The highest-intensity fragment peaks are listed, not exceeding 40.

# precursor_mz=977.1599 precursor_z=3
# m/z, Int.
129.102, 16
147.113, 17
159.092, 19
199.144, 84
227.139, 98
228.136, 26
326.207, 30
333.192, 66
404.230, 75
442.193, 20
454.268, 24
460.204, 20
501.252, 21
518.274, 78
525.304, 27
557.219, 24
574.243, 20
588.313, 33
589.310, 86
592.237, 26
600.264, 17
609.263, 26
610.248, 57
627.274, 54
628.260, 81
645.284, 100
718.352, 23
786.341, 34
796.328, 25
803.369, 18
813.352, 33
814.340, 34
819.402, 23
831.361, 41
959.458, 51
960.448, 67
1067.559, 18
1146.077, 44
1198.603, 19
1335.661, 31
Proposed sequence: (+26)-SLVQANPEVAMDSIIHMTQHISPTQR, 35%
Neutral mass: 2928.458 Da
Peaks accounted for:
y(3): 404.230
y(5): 588.313
y(9): 1067.559
y(10): 1198.603
y(11): 1335.661
y(20)^2: 1146.077
b(2): 227.139
b(3): 326.207
b(4): 454.268
b(5): 525.304
a(2): 199.144

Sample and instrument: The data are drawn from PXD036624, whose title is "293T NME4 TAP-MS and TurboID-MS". Origin (species): Homo sapiens. Conditions of this sample: strain: HEK293T; material: cells; treatment: bait: NME4. enzyme=trypsin. Fragmentation was carried out by HCD, with Q Exactive HF as the instrument.